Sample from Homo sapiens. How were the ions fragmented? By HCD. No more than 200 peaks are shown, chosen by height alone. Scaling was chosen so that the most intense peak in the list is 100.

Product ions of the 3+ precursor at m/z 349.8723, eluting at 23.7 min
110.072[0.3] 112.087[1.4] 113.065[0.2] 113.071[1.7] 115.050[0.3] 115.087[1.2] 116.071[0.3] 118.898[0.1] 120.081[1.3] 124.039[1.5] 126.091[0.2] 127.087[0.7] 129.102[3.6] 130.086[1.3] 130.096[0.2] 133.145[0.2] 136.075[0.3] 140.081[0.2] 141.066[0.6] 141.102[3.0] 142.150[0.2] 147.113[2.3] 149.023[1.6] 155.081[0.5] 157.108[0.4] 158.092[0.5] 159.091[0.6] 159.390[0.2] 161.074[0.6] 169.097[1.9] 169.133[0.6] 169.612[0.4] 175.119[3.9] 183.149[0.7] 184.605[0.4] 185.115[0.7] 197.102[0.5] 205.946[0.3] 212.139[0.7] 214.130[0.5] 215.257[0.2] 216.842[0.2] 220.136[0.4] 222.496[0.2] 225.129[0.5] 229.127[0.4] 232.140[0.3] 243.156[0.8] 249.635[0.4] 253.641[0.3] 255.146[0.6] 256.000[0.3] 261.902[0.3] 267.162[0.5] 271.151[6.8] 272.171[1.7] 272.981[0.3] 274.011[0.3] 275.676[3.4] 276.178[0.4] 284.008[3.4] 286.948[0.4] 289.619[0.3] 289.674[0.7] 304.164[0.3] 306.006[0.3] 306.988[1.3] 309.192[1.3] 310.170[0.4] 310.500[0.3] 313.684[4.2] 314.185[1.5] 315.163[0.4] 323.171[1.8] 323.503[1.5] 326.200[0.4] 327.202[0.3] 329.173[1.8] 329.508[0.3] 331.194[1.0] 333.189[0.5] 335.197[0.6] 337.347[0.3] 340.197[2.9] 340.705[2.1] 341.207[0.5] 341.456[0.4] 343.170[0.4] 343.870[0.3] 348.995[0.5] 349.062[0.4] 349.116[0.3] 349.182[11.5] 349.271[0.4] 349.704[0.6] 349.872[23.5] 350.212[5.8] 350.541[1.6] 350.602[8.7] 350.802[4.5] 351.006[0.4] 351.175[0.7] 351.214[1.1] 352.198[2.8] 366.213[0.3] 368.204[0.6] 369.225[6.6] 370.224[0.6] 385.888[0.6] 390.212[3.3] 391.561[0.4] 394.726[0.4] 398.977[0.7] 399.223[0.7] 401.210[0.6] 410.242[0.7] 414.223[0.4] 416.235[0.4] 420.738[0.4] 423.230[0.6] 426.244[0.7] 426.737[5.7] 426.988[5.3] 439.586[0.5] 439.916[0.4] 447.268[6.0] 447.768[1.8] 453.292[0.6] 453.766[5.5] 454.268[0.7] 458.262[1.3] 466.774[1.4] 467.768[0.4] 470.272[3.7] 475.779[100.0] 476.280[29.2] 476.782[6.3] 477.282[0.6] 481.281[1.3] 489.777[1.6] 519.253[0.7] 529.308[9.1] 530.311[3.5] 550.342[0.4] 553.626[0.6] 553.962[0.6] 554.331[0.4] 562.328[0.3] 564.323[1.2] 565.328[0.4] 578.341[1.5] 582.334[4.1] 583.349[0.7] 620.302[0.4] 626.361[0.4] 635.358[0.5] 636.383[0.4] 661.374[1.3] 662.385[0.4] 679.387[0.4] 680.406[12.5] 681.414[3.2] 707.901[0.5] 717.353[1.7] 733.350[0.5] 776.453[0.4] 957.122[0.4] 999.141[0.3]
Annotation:
immonium R-NH3	112.09
GG internal	115.05
a2	127.09
b2	155.08
y1-H2O	157.11
y1-NH3	158.09
y1	175.12
b4++	184.61
y3++	185.12
GR internal	214.13
y2-NH3	255.15
GGR internal	271.15
y2	272.17
b6++	289.67
b7-H2O++	331.19
b7++	340.20
y6++	340.71
y6++ 13C	341.21
prec-H2O+++	343.87
prec+++	349.87
y3-H2O	351.21
y3-NH3	352.20
b4	368.20
y3	369.23
y3 13C	370.22
y7-NH3++	410.24
y8++	447.27
y8++ 13C	447.77
y9-H2O++	466.77
y4	470.27
y9++	475.78
y9++ 13C	476.28
y9++ 13C2	476.78
y9++ 13C3	477.28
a6	550.34
b6	578.34
y5	583.35
b7-H2O	661.37
b7	679.39
y6	680.41
y6 13C	681.41
Match: PGGRPITPPR (very strong, 99%)
Chemical formula: C46H78N16O12 | Precursor error: -3.3 ppm | Cleavages seen: 8 of 9 | Protein: Serine/threonine-protein phosphatase PP1-alpha catalytic subunit (PPP1CA, P62136) | Location: 314-323 | Stretches of unproven order: G3-R4